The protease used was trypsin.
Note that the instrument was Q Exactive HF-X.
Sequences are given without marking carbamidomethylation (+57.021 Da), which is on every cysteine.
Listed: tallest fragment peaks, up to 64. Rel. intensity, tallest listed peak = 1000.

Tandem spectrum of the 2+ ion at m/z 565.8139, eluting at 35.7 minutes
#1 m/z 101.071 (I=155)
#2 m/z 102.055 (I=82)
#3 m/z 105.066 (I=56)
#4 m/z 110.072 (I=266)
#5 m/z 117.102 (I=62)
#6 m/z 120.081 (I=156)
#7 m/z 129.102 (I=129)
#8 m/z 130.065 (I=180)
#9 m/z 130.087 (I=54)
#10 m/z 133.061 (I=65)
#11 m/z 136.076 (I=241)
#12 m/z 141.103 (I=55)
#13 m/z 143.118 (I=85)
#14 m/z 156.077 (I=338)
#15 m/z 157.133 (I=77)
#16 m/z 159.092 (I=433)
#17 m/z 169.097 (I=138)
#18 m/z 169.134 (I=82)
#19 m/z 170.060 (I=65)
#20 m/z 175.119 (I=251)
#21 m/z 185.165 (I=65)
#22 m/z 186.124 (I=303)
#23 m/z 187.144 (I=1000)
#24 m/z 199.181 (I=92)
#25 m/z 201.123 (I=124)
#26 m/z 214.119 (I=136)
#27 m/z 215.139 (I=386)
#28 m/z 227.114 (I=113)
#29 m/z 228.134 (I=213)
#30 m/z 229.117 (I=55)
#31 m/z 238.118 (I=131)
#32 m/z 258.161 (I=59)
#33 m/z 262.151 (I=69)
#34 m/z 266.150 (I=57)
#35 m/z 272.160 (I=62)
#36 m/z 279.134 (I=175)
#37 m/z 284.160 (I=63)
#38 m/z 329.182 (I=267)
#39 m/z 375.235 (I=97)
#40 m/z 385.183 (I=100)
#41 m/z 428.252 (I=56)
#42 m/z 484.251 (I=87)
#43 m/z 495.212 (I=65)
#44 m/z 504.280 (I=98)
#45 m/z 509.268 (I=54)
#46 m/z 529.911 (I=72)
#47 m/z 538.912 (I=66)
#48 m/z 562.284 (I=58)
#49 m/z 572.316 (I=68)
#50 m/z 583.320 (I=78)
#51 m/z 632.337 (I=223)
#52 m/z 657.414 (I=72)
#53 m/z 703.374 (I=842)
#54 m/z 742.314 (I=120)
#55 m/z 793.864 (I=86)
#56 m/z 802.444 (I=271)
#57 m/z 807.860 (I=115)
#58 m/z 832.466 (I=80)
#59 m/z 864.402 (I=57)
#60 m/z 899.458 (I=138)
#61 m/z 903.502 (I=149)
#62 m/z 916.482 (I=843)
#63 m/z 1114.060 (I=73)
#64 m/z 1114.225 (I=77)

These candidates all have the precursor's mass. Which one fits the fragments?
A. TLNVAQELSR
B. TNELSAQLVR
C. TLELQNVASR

Answer A: TLNVAQELSR.

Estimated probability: 0.99
Peak assignments:
ion	m/z
y1	175.12
y2	262.15
y3	375.24
y4	504.28
y5	632.34
y6	703.37
y7	802.44
y8	916.48
b2	215.14
b3	329.18
b4	428.25
y8-17	899.46
a2	187.14
int(NV-28)	186.12
int(LS)	201.12
int(NV)	214.12
int(LN)	228.13
immonium Q	101.07
immonium E	102.06